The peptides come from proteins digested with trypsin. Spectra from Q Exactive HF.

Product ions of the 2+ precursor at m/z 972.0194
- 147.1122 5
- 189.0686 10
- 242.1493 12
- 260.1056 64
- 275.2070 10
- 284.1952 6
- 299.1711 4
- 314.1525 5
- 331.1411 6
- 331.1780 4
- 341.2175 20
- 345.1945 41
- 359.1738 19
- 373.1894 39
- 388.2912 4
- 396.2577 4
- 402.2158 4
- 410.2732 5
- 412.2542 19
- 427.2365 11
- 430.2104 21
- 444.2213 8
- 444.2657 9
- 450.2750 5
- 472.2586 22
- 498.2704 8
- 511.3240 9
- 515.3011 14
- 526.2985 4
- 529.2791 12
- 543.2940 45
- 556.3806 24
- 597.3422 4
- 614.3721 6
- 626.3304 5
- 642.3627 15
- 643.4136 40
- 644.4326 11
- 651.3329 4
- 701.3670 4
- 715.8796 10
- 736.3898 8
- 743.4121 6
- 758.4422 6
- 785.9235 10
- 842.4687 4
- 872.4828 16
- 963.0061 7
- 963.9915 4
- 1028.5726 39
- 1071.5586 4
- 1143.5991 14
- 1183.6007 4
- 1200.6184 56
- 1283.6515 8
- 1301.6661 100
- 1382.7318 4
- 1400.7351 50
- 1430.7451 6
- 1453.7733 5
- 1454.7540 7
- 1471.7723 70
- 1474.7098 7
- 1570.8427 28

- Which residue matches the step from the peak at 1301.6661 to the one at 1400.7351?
  Gap: 99.0690 | Match: valine (V) | Residue mass: 99.0684

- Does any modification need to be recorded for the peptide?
  No modifications to list.

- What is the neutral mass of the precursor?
  Subtract 1.00728 from the m/z and multiply the result by 2: 1942.024 Da.

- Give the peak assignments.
  y1 147.1122
y2 275.2070
y3 388.2912
y5 556.3806
y6 643.4136
y7 758.4422
y8 872.4828
y10 1028.5726
y11 1143.5991
y12 1200.6184
y13 1301.6661
y13(2+) 651.3329
y14 1400.7351
y15 1471.7723
y15(2+) 736.3898
y16 1570.8427
y16(2+) 785.9235
y17(2+) 842.4687
b2 189.0686
b3 260.1056
b4 373.1894
b5 472.2586
b6 543.2940
b7 642.3627
b8 743.4121
y12-17 1183.6007
y13-18 1283.6515
y14-18 1382.7318
y15-18 1453.7733
y15-17 1454.7540
a4 345.1945
a5 444.2657
a6 515.3011
a7 614.3721
precursor-18(2+) 963.0061
internal-GAI 242.1493
internal-AIV 284.1952
internal-GAIV 341.2175
internal-PALK 410.2732

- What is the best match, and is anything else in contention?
  MGAIVAVTGDGVNDSPALKK (confident, 99%)